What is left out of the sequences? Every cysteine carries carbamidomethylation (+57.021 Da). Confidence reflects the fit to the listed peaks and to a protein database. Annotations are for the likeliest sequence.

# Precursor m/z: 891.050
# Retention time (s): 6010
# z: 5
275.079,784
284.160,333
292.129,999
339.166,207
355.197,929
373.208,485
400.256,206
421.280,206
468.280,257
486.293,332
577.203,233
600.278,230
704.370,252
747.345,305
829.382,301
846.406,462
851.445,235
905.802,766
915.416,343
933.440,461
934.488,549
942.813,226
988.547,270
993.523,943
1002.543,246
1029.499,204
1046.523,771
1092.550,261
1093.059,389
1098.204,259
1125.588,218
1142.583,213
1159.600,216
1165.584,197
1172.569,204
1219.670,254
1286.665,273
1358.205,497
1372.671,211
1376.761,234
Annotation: 988.547 [y9], 1125.588 [y10 +H], 1372.671 [y12 +SC], 1358.205 [y25^2], 905.802 [y25^3], 600.278 [b5], 747.345 [b6 +F], 846.406 [b7 +V], 933.440 [b8 +S], 1046.523 [b9 +L], 1159.600 [b10 +I], 292.129 [b5-NH3^2], 829.382 [b7-NH3], 915.416 [b8-H2O], 1029.499 [b9-NH3], 1142.583 [b10-NH3], 275.079 [int. NC], 421.280 [int. PPLI]
Putative peptide: NNKNEFVSLINCSSQPPLISHGIGKDVESCHDMAALNILK picked at isotope +1 [90%]
Mods: only the fixed ones
Calculated mass: 4449.1879 Da
Cleavages seen: 10 of 39
Protein's organism: Homo sapiens
Residues the ladder does not order: N1-E5, N11-Q15, P16-E28, S29-C30, D32-K40

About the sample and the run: The origin of the sample is Homo sapiens. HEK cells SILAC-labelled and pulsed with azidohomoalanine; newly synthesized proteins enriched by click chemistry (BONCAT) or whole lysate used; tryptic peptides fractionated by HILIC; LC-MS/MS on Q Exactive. The sample: material: cultured cells; fraction: HILIC fraction 14. The sample was digested using trypsin. Fragmentation used: HCD.